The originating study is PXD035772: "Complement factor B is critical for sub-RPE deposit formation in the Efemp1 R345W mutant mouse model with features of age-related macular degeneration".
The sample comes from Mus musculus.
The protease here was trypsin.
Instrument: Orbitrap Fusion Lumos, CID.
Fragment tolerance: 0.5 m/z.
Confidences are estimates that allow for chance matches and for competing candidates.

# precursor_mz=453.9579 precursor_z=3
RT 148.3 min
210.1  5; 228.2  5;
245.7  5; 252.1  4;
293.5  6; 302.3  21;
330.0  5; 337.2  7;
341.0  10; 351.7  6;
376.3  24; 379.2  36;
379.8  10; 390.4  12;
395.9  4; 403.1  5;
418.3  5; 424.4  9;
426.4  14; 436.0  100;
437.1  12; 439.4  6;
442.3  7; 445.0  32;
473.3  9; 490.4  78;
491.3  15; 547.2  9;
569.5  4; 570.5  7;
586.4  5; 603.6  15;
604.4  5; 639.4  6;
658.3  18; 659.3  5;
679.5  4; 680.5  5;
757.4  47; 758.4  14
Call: [+229.1629]-SVLEVINK[+229.1629] (0.98)
Mods: a TMT 6/10/11-plex tag on the N-terminus and a TMT 6/10/11-plex tag on K8
Precursor error: -1.5 ppm
Matched intensity: 66%
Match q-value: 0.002
Protein: Inactive phospholipase C-like protein 1 (Plcl1, Q3USB7)
Residues: 471-478
Species: Mus musculus
Observed mass: 1358.852 Da
Order taken from the database: S1-E4
Identified fragments:
210.1  5 ?; 228.2  5 ?;
245.7  5 y2(2+); 252.1  4 ?;
293.5  6 ?; 302.3  21 y3(2+);
330.0  5 ?; 337.2  7 ?;
341.0  10 ?; 351.7  6 y4(2+);
376.3  24 y1; 379.2  36 b5(2+);
379.8  10 ?; 390.4  12 ?;
395.9  4 ?; 403.1  5 ?;
418.3  5 ?; 424.4  9 ?;
426.4  14 ?; 436.0  100 b6(2+);
437.1  12 ?; 439.4  6 ?;
442.3  7 ?; 445.0  32 ?;
473.3  9 ?; 490.4  78 y2;
491.3  15 y2 iso1; 547.2  9 ?;
569.5  4 ?; 570.5  7 ?;
586.4  5 y3-17; 603.6  15 y3;
604.4  5 y3 iso1; 639.4  6 ?;
658.3  18 b4; 659.3  5 b4 iso1;
679.5  4 ?; 680.5  5 ?;
757.4  47 b5; 758.4  14 b5 iso1